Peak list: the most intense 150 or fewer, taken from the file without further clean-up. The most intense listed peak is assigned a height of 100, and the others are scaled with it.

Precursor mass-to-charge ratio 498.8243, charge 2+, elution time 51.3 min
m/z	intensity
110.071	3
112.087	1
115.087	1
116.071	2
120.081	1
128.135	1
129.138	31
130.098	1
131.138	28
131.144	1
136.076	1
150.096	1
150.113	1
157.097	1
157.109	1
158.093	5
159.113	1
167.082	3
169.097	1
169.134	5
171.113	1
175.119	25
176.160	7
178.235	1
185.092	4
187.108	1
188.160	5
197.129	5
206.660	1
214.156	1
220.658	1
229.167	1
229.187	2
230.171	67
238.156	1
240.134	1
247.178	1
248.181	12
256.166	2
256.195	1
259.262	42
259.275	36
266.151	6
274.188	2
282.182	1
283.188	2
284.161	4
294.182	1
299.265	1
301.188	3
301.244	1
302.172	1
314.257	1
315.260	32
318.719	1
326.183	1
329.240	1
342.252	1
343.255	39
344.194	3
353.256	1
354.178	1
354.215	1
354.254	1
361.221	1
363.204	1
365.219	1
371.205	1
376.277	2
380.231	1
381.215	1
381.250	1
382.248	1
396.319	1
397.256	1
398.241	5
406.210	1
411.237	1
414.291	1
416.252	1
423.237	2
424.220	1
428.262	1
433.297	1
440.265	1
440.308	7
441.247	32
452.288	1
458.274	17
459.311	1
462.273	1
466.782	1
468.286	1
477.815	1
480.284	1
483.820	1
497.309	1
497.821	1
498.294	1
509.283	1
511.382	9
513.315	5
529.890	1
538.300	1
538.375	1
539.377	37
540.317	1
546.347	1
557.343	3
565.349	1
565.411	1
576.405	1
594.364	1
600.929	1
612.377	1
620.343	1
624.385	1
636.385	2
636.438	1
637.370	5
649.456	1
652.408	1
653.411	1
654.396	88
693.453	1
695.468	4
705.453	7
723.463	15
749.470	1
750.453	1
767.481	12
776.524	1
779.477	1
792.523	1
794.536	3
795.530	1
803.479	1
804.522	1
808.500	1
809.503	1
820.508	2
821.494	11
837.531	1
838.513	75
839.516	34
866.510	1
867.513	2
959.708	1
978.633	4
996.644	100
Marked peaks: 175.12 y1+ +R; 274.19 y2+ +V; 361.22 y3+ +S; 458.27 y4+ +P; 557.34 y5+ +V; 654.40 y6+ +P; 343.26 b1+ +(tmt)-L; 440.31 b2+ +P; 539.38 b3+ +V; 723.46 b5+ +PS; 157.11 y1-H2O+; 158.09 y1-NH3+; 344.19 y3-NH3+; 440.27 y4-H2O+; 441.25 y4-NH3+; 540.32 y5-NH3+; 636.39 y6-H2O+; 637.37 y6-NH3+; 705.45 b5-H2O+; 804.52 b6-H2O+; 315.26 a1+; 511.38 a3+; 695.47 a5+; 996.64 p+; 157.10 int. PS-CO; 159.11 int. SV-CO; 167.08 int. PS-H2O; 169.10 int. SV-H2O; 169.13 int. PV-CO; 185.09 int. PS; 187.11 int. SV; 197.13 int. PV; 266.15 int. VPS-H2O; 284.16 int. VPS; 294.18 int. PVP; 381.22 int. PVPS; 480.28 int. PVPSV; 112.09 Imm-R-NH3; 230.17 whole tag; 128.14 reporter; 129.14 reporter; 131.14 reporter; 131.14 reporter
Best candidate: (tmt)-LPVPSVR
Assignment confidence: 99%
Calculated monoisotopic mass: 995.6331 Da; Bond coverage: 6 of 6; Taxon: Bacillus subtilis

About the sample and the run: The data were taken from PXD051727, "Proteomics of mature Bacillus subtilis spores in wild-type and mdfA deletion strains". Organism(s): Bacillus subtilis PY79. Sample conditions: strain: PY79; material: mature spores; extract: high pH reversed-phase peptide fraction; fraction: 8. The enzyme used for digestion was trypsin. MS instrument: Orbitrap Fusion.